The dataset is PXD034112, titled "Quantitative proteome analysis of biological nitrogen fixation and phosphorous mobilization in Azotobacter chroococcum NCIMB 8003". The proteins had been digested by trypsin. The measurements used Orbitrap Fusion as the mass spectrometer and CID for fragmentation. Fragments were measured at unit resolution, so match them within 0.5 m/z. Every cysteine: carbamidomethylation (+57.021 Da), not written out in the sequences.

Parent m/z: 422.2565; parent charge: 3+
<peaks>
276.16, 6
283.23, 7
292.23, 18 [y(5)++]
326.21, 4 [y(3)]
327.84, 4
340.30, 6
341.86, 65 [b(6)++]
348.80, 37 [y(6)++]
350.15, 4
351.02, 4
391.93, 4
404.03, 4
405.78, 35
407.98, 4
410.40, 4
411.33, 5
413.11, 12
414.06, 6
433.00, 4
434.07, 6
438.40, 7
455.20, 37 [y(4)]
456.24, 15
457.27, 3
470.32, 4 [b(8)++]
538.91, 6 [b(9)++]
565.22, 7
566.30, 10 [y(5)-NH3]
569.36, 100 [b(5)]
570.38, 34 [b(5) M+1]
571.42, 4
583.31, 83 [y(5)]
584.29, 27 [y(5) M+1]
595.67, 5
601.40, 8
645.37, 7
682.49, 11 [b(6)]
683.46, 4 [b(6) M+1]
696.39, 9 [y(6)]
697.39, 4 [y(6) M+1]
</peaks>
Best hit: RVLSLLQEHLG
Confidence: 0.99
Modifications: none
Calculated mass: 1263.7299 Da
Precursor error: +14.0 ppm
Matched intensity: 73%
Bonds covered: 5 of 10
Observed mass: 1263.748 Da
Order not fixed by the main ion series: R1-L5, L10-G11